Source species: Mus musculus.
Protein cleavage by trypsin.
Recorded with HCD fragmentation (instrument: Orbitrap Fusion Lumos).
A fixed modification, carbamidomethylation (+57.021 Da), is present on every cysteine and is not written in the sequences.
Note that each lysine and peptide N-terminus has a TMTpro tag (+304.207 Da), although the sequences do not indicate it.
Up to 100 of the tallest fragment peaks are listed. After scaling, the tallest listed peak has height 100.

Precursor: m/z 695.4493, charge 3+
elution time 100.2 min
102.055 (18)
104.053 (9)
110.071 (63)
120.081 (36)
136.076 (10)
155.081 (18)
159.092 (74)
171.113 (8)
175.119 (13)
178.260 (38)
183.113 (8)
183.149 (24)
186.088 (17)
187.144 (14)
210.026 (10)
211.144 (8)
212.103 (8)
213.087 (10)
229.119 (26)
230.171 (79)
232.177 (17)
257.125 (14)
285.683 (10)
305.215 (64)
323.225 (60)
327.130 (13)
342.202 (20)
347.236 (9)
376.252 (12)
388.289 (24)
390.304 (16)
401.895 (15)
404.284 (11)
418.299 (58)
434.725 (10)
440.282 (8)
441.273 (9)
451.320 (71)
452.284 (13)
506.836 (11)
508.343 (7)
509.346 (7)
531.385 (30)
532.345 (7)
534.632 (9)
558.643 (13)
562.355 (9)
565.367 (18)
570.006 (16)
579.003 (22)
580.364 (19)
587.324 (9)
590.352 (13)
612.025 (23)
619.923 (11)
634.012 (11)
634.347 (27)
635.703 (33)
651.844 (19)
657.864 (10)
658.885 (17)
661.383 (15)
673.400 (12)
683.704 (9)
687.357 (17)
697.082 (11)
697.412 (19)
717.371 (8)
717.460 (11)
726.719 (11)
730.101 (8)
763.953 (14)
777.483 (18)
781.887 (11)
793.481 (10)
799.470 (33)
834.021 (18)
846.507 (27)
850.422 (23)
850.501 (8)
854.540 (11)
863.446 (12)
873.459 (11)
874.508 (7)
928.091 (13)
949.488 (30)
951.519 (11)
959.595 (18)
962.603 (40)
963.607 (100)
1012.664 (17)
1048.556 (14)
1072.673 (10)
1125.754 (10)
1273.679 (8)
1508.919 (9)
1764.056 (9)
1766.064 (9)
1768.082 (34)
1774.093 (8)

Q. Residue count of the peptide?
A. Number of residues: 9.

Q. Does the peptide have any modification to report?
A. Modifications to report: none.

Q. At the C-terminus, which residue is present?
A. Lysine (K).

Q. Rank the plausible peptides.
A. IIWELIKEK
Conf.: firm, 99%

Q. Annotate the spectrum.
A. {"102.06": "immonium E", "159.09": "immonium W", "305.22": "whole tag", "390.30": "a1", "418.30": "b1", "451.32": "y1", "506.84": "y3^2", "531.39": "b2", "562.36": "y2-18", "580.36": "y2", "619.92": "y5^2", "717.46": "b3", "777.48": "y7^2", "834.02": "y8^2", "846.51": "b4", "959.60": "b5", "1012.66": "y3", "1072.67": "b6", "1125.75": "y4"}

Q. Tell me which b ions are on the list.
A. b1, b2, b3, b4, b5 and b6.

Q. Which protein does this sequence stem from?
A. Isocitrate dehydrogenase [NADP] cytoplasmic (Idh1, O88844), residues 21 to 29.